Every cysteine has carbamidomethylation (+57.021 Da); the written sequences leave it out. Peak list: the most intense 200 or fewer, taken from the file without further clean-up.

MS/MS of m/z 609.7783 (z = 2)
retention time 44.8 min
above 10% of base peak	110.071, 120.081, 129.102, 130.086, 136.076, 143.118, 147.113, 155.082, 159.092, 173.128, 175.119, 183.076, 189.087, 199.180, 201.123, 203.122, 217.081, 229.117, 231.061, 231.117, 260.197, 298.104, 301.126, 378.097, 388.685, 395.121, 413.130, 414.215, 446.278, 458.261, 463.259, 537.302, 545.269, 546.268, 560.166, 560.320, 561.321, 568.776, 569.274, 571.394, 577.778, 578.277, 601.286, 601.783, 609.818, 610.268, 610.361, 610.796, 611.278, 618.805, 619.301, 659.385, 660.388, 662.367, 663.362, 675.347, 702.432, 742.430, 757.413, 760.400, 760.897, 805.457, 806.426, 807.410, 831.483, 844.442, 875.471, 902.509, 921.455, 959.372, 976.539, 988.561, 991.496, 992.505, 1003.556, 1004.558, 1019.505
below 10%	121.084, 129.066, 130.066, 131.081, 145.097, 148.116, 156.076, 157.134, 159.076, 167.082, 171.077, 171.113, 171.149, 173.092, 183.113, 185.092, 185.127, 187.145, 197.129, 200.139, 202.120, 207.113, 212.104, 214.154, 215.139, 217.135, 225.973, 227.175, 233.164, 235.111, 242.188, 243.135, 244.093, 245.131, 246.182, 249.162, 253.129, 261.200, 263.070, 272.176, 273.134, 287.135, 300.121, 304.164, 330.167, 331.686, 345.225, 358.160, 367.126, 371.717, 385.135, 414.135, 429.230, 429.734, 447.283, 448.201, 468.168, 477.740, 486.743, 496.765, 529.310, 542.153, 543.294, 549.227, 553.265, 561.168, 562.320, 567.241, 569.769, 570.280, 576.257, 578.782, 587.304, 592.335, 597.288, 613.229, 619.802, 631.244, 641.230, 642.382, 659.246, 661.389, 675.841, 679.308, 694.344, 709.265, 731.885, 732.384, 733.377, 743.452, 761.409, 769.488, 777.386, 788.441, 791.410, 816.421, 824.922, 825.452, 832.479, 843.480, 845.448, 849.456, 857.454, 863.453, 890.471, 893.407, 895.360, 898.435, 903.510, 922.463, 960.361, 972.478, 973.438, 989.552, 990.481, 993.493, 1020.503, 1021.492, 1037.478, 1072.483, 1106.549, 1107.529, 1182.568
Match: (-17.03)-QADDM(+15.99)VNWLK
Assignment confidence: 0.99
Formula: C53H79N13O18S
Calculated monoisotopic mass: 1217.5387 Da
Matched intensity: 34%
Cleavages seen: 8 of 9
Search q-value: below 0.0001
Precursor neutral mass: 1217.542 Da
Ions assigned: y1 = 147.113; y4 = 560.320; b5 = 560.166; y1-H2O = 129.102; b4 = 413.130; y1-NH3 = 130.086; y5 = 659.385; y2 = 260.197; y3 = 446.278; precursor-CH4SO++ = 577.778; y4 13C = 561.321; y6 = 806.426; y5 13C = 660.388; Imm-W = 159.092; a2 = 155.082; b2 = 183.076; int(DDM(+15.99)) = 378.097; precursor-CH4SO++ 13C = 578.277; y7 = 921.455; y6-CH4SO = 742.430; b3 = 298.104; b4-H2O = 395.121; int(NWL) = 414.215; y4-NH3 = 543.294; precursor-CH4SO++ 13C2 = 578.782; a4 = 385.135; b5-H2O = 542.153; b5 13C = 561.168; y1 13C = 148.116; b8-CH4SO = 895.360; y2-H2O = 242.188; y7 13C = 922.463; y2 13C = 261.200; b4 13C = 414.135; y7-CH4SO = 857.454; y8-CH4SO = 972.478; b6-H2O = 641.230; y4 13C2 = 562.320; y3 13C = 447.283; y5 13C2 = 661.389

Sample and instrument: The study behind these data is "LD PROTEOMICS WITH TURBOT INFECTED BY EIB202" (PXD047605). The specimen is from Scophthalmus maximus. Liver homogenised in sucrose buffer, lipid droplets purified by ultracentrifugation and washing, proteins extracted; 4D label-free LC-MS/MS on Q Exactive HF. Digestion was done with trypsin. The spectra come from Q Exactive HF, and fragmentation was by HCD.